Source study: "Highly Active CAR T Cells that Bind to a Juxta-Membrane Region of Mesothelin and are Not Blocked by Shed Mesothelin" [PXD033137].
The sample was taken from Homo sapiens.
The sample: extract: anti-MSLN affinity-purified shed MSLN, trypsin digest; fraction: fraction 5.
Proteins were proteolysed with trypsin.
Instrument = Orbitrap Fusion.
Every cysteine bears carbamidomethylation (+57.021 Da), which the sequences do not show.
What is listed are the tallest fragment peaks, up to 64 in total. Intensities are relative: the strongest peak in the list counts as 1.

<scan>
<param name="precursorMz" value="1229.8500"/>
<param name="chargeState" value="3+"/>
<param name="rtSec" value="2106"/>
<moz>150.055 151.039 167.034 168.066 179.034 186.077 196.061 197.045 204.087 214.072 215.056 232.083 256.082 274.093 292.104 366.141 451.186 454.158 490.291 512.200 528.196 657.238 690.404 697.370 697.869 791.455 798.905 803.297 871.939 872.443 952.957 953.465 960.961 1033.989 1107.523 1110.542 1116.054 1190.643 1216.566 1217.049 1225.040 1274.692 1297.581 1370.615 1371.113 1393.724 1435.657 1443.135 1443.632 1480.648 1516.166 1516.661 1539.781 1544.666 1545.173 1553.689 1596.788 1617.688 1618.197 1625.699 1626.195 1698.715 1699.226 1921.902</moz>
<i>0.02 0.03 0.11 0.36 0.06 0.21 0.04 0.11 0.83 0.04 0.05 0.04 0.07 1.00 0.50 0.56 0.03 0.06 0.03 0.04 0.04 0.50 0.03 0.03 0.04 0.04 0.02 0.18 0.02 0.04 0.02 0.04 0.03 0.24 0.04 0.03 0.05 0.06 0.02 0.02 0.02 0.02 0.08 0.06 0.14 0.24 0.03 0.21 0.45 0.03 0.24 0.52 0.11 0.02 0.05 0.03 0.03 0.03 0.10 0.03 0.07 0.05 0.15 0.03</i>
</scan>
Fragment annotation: y4 = 490.291, y6 = 690.404, y7 = 791.455, HexNAc-2H2O oxonium = 168.066, HexNAc-H2O oxonium = 186.077, HexNAc oxonium = 204.087, NeuAc-H2O oxonium = 274.093, NeuAc oxonium = 292.104, HexHexNAc oxonium = 366.141, HexHexNAcFuc oxonium = 512.200, Hex2HexNAc oxonium = 528.196, HexHexNAcNeuAc oxonium = 657.238, Y1++ = 697.370, Y2++ = 798.905, Y2+Fuc++ = 871.939, Y4++ = 960.961, Y0 = 1190.643, Y1 = 1393.724, Y1+Fuc = 1539.781, Y2 = 1596.788, Y1++ M+1 = 697.869, Y2+Fuc++ M+1 = 872.443
Best candidate: WNVTSLETLK, glycosylated (about 2497 Da of glycan, composition uncertain)
Certainty: high